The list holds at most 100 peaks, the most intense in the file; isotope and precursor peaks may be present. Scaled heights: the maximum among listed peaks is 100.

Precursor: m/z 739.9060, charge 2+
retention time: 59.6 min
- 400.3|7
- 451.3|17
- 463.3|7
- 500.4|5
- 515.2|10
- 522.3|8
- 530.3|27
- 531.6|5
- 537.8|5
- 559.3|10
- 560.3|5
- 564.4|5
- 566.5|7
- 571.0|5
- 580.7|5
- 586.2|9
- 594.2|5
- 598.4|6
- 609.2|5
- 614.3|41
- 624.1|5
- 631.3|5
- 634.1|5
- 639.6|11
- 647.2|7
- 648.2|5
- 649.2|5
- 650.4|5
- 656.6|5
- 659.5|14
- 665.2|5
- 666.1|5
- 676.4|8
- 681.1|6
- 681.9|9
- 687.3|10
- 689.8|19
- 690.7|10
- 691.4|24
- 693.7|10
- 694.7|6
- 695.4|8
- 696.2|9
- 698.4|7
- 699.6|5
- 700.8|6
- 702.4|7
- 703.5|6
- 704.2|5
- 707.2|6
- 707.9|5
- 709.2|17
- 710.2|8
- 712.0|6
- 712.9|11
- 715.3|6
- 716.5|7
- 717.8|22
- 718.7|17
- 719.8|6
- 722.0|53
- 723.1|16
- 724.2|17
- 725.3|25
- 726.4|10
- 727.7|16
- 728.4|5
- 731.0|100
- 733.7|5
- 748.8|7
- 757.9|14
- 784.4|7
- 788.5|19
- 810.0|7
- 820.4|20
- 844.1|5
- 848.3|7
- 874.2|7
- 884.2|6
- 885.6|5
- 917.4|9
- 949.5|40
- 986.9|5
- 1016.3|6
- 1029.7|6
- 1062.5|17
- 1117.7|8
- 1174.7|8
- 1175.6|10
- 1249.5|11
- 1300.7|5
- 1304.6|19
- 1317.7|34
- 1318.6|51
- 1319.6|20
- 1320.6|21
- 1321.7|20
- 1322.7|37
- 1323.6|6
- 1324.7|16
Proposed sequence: (+304.21)-GTVEEEIIER [very high]
Chemical formula: C57[13C]7H108N14[15N]2O23
Theoretical neutral mass: 1477.7949 Da
Precursor error: +1.7 ppm
Share of listed intensity explained: 26%
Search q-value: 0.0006
From protein: Chromodomain-helicase-DNA-binding protein 2 (CHD2, O14647)
Location: 919-928
Residues the ladder does not order: none
Identified fragments:
ion	m/z
y4	530.3
y5	659.5
y6	788.5
y7	917.4
y9^2	559.3
b2	463.3
b4	691.4
b5	820.4
b6	949.5
b7	1062.5
b8	1175.6
b9	1304.6
y3-17	400.3
prec-18^2	731.0

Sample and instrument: The sample was sourced from Homo sapiens. The sample: strain: neuroblastoma cell line expressing inducible ALK-BirA*; material: cells; extract: streptavidin pull-down of biotinylated proteins. The protein sample was treated with trypsin for digestion. Instrument: Orbitrap Fusion Lumos (fragmentation by CID). Low-resolution MS/MS; allow 0.5 m/z on fragment masses.